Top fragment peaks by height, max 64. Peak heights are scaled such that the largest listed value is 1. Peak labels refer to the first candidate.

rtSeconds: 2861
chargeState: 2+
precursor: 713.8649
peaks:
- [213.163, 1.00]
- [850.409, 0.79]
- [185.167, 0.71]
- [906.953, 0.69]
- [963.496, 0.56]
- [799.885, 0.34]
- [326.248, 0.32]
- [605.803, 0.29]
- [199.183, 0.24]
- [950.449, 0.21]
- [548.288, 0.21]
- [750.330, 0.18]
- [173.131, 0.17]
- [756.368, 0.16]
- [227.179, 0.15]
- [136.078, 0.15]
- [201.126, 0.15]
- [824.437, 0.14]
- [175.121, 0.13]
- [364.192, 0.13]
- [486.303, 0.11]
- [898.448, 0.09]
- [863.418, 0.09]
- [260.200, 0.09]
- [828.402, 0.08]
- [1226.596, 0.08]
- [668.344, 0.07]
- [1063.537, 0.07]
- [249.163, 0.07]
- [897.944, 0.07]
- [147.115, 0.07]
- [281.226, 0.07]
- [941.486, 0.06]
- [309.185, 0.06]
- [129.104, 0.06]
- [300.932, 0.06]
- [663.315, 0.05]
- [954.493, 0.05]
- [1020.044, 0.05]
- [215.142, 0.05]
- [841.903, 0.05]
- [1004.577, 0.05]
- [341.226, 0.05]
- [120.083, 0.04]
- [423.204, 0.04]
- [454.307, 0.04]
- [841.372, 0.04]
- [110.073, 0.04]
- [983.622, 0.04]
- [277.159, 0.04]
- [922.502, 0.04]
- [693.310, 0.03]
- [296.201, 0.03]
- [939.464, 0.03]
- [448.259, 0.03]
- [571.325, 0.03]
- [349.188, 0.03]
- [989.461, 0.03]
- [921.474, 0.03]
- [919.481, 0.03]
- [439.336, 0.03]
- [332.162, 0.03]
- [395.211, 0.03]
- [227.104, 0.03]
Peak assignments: y1 +R at 175.121, y6 at 693.310, y7 +G at 750.330, y8 +L at 863.418, y9 +S at 950.449, y10 +L at 1063.537, y11 +Y at 1226.596, b2 +TV at 201.126, b3 +Y at 364.192, y8-H2O++ at 423.204, a2 at 173.131, imm Y at 136.078
Candidate sequences: {"TVYLSLGSNMGER": 0.99}
Formula: C60H99N17O21S
Calculated mass: 1425.6922 Da
Mass error: +16.1 ppm
Bonds covered: 7 of 12
From protein: 2-amino-4-hydroxy-6-hydroxymethyldihydropteridine diphosphokinase (folK, A0A2X0QMZ7)
Location: 3-15
Taxon: Brochothrix thermosphacta
Observed mass: 1425.715 Da
Cleavage: one end was not made by the enzyme

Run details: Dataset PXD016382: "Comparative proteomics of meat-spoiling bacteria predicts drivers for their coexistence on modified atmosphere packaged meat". Sample conditions: material: bacterial cells; medium: meat simulation medium; time: exponential growth phase. Protease for the digest: trypsin. Data were collected with HCD fragmentation on Q Exactive HF-X.